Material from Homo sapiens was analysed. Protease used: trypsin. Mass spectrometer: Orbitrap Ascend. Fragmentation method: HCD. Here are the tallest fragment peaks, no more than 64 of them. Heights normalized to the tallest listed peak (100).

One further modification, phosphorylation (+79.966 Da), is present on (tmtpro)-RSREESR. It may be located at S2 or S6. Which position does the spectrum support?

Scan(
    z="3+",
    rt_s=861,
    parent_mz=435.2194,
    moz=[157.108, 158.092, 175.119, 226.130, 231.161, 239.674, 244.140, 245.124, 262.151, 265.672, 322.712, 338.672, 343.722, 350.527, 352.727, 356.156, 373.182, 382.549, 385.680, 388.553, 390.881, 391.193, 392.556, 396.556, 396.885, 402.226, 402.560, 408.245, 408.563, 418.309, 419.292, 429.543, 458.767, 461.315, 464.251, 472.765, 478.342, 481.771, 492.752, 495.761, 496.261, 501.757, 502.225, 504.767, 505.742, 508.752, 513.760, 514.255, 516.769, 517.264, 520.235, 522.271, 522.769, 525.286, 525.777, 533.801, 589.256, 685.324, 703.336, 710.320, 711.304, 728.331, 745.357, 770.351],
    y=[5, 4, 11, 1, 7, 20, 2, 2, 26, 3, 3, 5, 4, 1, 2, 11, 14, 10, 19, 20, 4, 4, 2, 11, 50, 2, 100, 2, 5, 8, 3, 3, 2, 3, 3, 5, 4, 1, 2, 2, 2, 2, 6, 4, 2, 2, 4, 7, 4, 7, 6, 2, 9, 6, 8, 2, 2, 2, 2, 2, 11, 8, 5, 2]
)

y2 at 262.151, y5++ at 338.672 and y4 at 520.235 can be explained by S2 but not by S6. The modification is placed on S2, which gives (tmtpro)-RS(ph)REESR.

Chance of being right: 0.98
Assigned peaks: y1-H2O (157.108), y1-NH3 (158.092), y1 (175.119), b1++ (231.161), y2-H2O (244.140), y2-NH3 (245.124), y2 (262.151), b2-H3PO4++ (265.672), y5++ (338.672), b3-H3PO4++ (343.722), y3-H2O (373.182), y3 (391.193), precursor-H3PO4+++ (402.560), b4-H3PO4++ (408.245), precursor-NH3+++ (429.543), b1 (461.315), b5-H3PO4++ (472.765), y4-H2O (502.225), y4 (520.235), y6-H3PO4 (745.357)